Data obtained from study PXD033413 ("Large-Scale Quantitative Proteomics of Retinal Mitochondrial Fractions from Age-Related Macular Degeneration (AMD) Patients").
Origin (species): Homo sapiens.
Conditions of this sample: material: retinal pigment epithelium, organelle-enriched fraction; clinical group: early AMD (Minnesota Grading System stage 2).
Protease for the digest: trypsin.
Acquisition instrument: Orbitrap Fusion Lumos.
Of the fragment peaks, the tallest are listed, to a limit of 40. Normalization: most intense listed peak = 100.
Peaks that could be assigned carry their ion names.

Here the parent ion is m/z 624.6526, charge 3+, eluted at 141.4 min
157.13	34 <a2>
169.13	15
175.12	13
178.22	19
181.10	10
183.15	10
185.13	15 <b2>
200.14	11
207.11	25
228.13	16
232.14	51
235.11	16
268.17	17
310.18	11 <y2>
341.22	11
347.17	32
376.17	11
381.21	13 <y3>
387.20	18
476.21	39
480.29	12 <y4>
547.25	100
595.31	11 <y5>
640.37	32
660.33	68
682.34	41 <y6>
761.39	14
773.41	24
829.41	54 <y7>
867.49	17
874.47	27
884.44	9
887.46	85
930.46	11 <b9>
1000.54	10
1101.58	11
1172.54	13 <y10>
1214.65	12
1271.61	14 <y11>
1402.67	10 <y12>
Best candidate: AIATLMVDDLFSDVAYK
P(correct): 99%
PTMs: none; Chemical formula: C85H134N18O27S; Share of listed intensity explained: 25%; From protein: Electrogenic sodium bicarbonate cotransporter 4 (SLC4A5, Q9BY07); Organism: Homo sapiens